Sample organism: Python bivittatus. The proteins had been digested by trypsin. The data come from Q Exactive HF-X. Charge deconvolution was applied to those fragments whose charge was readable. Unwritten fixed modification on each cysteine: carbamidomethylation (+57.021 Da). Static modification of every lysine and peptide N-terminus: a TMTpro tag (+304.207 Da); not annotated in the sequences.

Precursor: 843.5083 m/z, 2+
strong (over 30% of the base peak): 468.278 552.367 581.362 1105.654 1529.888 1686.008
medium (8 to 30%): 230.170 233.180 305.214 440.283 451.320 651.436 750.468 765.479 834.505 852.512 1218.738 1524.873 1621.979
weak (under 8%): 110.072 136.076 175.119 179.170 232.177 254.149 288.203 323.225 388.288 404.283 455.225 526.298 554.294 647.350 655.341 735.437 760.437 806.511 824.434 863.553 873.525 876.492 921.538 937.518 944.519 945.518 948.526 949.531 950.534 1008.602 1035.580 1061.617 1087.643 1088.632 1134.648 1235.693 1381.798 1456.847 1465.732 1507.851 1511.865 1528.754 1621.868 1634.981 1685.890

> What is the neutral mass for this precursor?
A neutral mass of 1685.002 Da follows from (m/z − 1.00728) × 2.

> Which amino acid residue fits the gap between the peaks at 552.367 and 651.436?
Gap: 99.069 | Match: valine (V) | Residue mass: 99.068

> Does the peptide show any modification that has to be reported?
Nope.

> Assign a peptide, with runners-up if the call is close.
1) YIPGVSNVTK - 99%

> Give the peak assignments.
immonium Y 136.076
int. PGV 254.149
cleaved tag 305.214
a_1 440.283
y_1 451.320
int. PGVSN 455.225
b_1 468.278
y_2 552.367
int. PGVSNV 554.294
b_2 581.362
y_3 651.436
b_4 735.437
y_4 765.479
a_5 806.511
b_5 834.505
y_5 852.512
b_6 921.538
y_7 1008.602
b_7 1035.580
y_8-H2O 1087.643
y_8-NH3 1088.632
y_8 1105.654
b_8 1134.648
y_9 1218.738
b_9 1235.693
parent 1686.008

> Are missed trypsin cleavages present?
Zero.

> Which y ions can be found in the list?
y1, y2, y3, y4, y5, y7, y8 and y9.